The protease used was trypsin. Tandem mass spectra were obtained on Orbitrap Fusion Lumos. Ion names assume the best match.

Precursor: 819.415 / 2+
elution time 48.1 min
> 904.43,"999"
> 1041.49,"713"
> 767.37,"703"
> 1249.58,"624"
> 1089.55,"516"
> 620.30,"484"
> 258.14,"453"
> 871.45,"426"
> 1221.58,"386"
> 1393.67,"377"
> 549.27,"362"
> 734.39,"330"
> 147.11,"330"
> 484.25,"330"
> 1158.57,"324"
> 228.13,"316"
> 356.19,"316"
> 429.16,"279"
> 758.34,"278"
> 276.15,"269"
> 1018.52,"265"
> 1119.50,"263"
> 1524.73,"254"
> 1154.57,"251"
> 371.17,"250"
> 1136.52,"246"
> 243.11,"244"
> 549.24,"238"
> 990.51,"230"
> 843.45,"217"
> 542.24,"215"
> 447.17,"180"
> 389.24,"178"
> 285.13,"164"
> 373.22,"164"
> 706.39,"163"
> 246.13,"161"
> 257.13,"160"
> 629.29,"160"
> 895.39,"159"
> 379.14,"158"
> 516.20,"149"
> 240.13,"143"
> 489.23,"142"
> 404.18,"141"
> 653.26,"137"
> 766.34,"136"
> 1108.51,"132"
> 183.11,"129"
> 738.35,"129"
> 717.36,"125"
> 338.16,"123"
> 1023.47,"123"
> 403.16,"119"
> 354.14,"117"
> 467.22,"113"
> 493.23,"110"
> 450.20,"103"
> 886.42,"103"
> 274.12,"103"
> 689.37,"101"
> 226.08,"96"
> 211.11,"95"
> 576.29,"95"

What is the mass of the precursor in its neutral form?
Neutral mass = 2 × (m/z − 1.00728) = 1636.815 Da.

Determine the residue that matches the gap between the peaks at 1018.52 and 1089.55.
The match is alanine (A): gap 71.03, residue mass 71.04.

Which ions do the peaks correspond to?
904.43 → y7
1041.49 → y8
767.37 → y6
1249.58 → b10
1089.55 → b9
620.30 → y5
258.14 → y2-H2O
871.45 → b7
1393.67 → y11-NH3
549.27 → y4
734.39 → b6
147.11 → y1
484.25 → b4
228.13 → b2
356.19 → b3
276.15 → y2
1018.52 → b8
1524.73 → y12
1154.57 → y9
371.17 → internal NQQ
243.11 → internal NQ
843.45 → a7
389.24 → y3
285.13 → internal HF
706.39 → a6
246.13 → internal C(+57.02)L-CO
257.13 → internal QQ
379.14 → internal FAC(+57.02)
516.20 → internal HFAC(+57.02)
717.36 → b6-NH3
1023.47 → y8-H2O
403.16 → internal C(+57.02)LE
467.22 → b4-NH3
493.23 → internal HHFA
886.42 → y7-H2O
274.12 → internal C(+57.02)L
211.11 → b2-NH3

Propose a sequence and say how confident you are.
INQQLHHFAC(+57.02)LEK (confident)

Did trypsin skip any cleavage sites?
It has none.

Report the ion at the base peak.
You are looking at y7 at m/z 904.43, which corresponds to the last 7 residues (HFACLEK), charge 1+.

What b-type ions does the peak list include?
b2, b3, b4, b6, b7, b8, b9 and b10.

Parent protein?
Cilia- and flagella-associated protein 45 (g.23216, A0A1B6F740, Cuerna arida), residues 39 to 51.